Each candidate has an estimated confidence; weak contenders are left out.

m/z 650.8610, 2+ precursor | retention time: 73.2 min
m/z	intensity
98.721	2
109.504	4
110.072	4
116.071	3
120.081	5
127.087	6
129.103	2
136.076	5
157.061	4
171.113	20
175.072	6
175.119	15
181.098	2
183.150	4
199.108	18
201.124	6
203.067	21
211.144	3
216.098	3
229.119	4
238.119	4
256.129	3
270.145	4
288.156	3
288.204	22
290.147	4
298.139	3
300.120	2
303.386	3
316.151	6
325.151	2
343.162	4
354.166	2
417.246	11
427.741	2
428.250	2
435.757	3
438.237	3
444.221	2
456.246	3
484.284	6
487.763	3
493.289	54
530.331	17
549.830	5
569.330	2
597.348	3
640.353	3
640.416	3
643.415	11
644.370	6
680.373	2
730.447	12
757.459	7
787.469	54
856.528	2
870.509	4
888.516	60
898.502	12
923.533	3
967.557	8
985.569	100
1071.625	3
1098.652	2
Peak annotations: {"int. PT-28": 171.11, "a2": 175.07, "y1": 175.12, "int. PT-18": 181.10, "int. LP-28": 183.15, "int. PT": 199.11, "int. SL": 201.12, "b2": 203.07, "int. LP": 211.14, "int. DL": 229.12, "int. PTG-18": 238.12, "int. PTG": 256.13, "a3": 288.16, "y2": 288.20, "b3-18": 298.14, "b3": 316.15, "int. PTGS": 343.16, "y3": 417.25, "y8-18^2+": 435.76, "int. PTGSL": 456.25, "y9-18^2+": 484.28, "y9^2+": 493.29, "y4": 530.33, "y10^2+": 549.83, "int. PTGSLI": 569.33, "y5": 643.42, "y6": 730.45, "y7": 787.47, "y8-18": 870.51, "y8": 888.52, "y9-18": 967.56, "y9": 985.57, "y10": 1098.65}
Call: SDLPTGSLIELR
Conf.: near certain
Precursor error: +3.1 ppm
Intensity explained: 82%
Backbone bonds with an ion: 10 of 11
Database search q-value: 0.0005
Observed mass: 1299.707 Da
Order not fixed by the main ion series: S1-D2

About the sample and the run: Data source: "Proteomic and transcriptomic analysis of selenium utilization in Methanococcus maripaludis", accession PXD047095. Sampled organism(s): Methanococcus maripaludis. Conditions of this sample: strain: JJ (DSM 2067); genome: CP026606; material: cells; medium: McSe medium. The proteins underwent trypsin digestion. Spectra from Q Exactive, fragmentation method HCD.